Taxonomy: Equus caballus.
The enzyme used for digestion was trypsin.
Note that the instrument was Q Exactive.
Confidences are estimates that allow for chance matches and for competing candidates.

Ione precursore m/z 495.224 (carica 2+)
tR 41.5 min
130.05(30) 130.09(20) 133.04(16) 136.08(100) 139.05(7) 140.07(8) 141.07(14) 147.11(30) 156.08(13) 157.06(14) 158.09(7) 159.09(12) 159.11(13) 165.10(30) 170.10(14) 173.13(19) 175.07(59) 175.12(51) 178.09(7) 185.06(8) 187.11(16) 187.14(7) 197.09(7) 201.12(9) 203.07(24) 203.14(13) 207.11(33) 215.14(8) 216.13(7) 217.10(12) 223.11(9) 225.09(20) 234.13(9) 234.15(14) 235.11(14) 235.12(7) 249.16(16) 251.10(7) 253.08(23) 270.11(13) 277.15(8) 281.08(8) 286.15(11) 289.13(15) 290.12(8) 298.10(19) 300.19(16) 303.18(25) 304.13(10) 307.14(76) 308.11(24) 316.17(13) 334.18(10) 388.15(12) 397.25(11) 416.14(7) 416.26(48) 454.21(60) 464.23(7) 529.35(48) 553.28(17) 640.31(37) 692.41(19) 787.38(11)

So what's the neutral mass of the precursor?
Evaluating 2 × (m/z − 1.00728) gives 988.433 Da.

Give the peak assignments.
147.11 -> y1+ +K | 307.14 -> y2+ +C(+57.02) | 454.21 -> y3+ +F | 553.28 -> y4+ +V | 640.31 -> y5+ +S | 787.38 -> y6+ +F | 203.07 -> b2+ +DS | 130.09 -> y1-NH3+ | 289.13 -> y2-H2O+ | 290.12 -> y2-NH3+ | 185.06 -> b2-H2O+ | 175.07 -> a2+ | 316.17 -> int(FSV-H2O) | 334.18 -> int(FSV) | 133.04 -> C(cam) immonium

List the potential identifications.
* DSFSVFC(+57.02)K | secure

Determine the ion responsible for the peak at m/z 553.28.
The signal at m/z 553.28 is annotated y4+: the last 4 residues (VFCK), charge 1+.

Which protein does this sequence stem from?
Complement C1s subcomponent (MASP2, F6YAM5), residues 322 to 329.

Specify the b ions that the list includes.
b2.